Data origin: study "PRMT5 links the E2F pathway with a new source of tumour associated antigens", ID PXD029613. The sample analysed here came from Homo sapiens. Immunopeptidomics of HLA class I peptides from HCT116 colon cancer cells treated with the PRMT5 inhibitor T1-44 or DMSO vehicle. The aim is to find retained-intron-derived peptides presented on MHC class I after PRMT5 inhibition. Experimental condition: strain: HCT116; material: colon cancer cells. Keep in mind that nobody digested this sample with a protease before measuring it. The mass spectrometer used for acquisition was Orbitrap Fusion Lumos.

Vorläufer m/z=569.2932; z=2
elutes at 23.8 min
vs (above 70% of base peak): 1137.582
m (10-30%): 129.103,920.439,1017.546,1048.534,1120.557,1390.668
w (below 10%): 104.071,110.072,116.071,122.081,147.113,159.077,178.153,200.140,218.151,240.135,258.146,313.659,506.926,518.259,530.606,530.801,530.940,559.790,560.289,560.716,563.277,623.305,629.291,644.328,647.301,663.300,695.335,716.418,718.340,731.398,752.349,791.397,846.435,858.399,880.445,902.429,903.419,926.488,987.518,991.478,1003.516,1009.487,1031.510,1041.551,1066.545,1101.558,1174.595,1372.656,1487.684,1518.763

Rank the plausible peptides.
1. KEKEEFEKA [0.99]

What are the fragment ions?
y_2-H2O (200.140), y_2 (218.151), b_2-H2O (240.135), b_2 (258.146), b_5-H2O++ (313.659), precursor-H2O++ (560.289), y_5 (623.305), b_5 (644.328), y_6 (752.349), b_6 (791.397), y_7 (880.445), b_7-H2O (902.429), b_7-NH3 (903.419), b_7 (920.439), y_8-H2O (991.478), y_8 (1009.487), b_8-NH3 (1031.510), b_8 (1048.534), precursor (1137.582)